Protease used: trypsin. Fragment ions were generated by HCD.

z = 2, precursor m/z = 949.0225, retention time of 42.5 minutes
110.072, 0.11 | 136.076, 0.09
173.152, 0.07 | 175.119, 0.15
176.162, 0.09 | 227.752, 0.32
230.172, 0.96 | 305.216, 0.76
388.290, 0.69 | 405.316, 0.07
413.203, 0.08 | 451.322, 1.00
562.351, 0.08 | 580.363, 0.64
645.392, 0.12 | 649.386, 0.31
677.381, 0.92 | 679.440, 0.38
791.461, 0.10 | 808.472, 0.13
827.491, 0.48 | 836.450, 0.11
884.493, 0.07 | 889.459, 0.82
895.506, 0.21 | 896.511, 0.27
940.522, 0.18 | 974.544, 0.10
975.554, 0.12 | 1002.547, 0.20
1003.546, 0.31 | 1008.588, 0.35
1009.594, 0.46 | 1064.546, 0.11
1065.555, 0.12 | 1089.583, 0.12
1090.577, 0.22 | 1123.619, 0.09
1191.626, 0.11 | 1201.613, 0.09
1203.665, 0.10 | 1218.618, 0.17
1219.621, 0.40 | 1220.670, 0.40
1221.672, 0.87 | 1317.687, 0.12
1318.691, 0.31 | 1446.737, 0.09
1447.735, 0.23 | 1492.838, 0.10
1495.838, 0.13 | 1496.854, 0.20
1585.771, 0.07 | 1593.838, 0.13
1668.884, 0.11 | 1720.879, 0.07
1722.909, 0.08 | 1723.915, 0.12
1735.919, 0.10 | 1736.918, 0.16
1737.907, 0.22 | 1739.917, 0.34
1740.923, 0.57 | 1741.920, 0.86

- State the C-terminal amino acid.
  Lysine, written K.

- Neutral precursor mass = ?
  It is 1896.030 Da, since (m/z − 1.00728) × 2 gives that value.

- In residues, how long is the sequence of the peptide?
  Peptide length = 11 residues.

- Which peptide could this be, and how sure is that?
  (ac)-SDK(tmtpro)PDLSEVEK(tmtpro) - confident, 99%

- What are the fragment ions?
  whole tag: 305.216
internal PDLS: 413.203
y1: 451.322
y2-H2O: 562.351
y2: 580.363
internal DK(tmtpro)P: 645.392
a3: 649.386
b3: 677.381
y3: 679.440
y4: 808.472
y10 2+: 884.493
b5: 889.459
y5: 895.506
parent-NH3 2+: 940.522
a6: 974.544
a6 isotope: 975.554
b6: 1002.547
y6: 1008.588
b7: 1089.583
y7: 1123.619
b8: 1218.618
y8: 1220.670
b9: 1317.687
b10: 1446.737

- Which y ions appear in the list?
  y1, y2, y3, y4, y5, y6, y7, y8 and y10.

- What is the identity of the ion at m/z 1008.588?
  m/z 1008.588, ion y6, the last 6 residues (LSEVEK), charge 1+.

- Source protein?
  Thymosin beta-15A (TMSB15A, P0CG34), residues 2 to 12.

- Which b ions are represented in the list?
  b3, b5, b6, b7, b8, b9 and b10.